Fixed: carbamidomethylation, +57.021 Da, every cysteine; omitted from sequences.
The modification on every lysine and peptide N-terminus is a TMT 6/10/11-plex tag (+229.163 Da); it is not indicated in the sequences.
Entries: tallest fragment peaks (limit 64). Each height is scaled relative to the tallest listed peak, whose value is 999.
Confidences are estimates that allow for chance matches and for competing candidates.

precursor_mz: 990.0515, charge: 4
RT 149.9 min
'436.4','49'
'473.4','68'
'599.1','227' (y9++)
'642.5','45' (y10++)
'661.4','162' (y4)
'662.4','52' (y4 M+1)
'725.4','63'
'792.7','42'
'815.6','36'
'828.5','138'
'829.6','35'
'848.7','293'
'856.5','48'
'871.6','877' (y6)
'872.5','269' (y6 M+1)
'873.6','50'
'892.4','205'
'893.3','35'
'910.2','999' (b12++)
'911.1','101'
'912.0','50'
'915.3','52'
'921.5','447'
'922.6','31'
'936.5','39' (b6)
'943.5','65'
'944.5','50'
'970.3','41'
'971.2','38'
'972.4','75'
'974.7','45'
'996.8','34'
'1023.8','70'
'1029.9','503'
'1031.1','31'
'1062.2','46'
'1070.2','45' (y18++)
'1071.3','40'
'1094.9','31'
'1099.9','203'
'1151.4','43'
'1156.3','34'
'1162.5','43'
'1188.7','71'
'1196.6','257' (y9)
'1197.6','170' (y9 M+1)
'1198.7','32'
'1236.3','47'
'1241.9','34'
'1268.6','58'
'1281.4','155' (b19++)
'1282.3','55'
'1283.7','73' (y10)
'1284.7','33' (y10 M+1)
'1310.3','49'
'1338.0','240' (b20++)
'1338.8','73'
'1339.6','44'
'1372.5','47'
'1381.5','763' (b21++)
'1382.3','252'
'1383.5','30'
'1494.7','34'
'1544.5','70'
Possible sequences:
- TGQFCLPVSLEKPPQAYSVLSPEVPLPGMK 0.90
Chemical formula: C173[13C]12H297N38[15N]3O49S2
Cleavages seen: 7 of 29
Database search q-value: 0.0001

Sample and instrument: In terms of species, the sample is from Homo sapiens. Digestion was done with trypsin. Tandem mass spectra were obtained on Orbitrap Fusion Lumos by means of CID fragmentation. Expect fragment mass errors of up to 0.5 m/z.